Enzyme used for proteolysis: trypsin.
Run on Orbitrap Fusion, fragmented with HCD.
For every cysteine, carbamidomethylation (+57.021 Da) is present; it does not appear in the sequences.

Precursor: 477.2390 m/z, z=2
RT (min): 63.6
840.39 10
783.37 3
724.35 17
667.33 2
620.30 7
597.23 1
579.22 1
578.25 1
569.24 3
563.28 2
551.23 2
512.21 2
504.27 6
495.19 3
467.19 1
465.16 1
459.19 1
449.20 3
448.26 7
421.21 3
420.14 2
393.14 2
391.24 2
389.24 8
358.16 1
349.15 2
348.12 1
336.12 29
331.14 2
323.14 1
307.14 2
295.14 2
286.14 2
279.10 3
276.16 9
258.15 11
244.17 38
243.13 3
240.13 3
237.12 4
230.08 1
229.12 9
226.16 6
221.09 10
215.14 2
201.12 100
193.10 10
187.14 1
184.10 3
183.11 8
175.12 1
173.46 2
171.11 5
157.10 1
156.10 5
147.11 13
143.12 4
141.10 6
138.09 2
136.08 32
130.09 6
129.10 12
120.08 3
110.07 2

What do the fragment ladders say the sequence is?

The 2+ precursor ion, m/z 477.2390, has neutral mass 952.463 Da.

With water plus a proton (19.018) as the starting point, the y ladder from the C-terminus reads:
y1 147.11: +128.09 = K
y2 244.17: +97.06 = P
y3 391.24: +147.07 = F
y4 448.26: +57.02 = G
y5 563.28: +115.02 = D
y6 620.30: +57.02 = G
y7 783.37: +163.07 = Y
y8 840.39: +57.02 = G
What remains between the final y ion and the whole peptide (MH+)? 113.08 = L/I

The peptide IGYGDGFPK is the match, with a theoretical mass of 952.465 Da. The ladders do not distinguish L from I.

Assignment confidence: confident
Peak annotations: 147.11 -> y1 | 244.17 -> y2 | 391.24 -> y3 | 448.26 -> y4 | 563.28 -> y5 | 620.30 -> y6 | 783.37 -> y7 | 840.39 -> y8 | 171.11 -> b2 | 129.10 -> y1-H2O | 130.09 -> y1-NH3 | 226.16 -> y2-H2O | 143.12 -> a2 | 230.08 -> int(GDG) | 336.12 -> int(YGD) | 393.14 -> int(GYGD) | 120.08 -> immonium F | 136.08 -> immonium Y
Looks chimeric with: DLGYDLEK, charge 2, m/z 476.73; its peaks: 229.12 -> b2 | 276.16 -> y2 | 286.14 -> b3 | 389.24 -> y3 | 449.20 -> b4 | 504.27 -> y4 | 667.33 -> y5 | 724.35 -> y6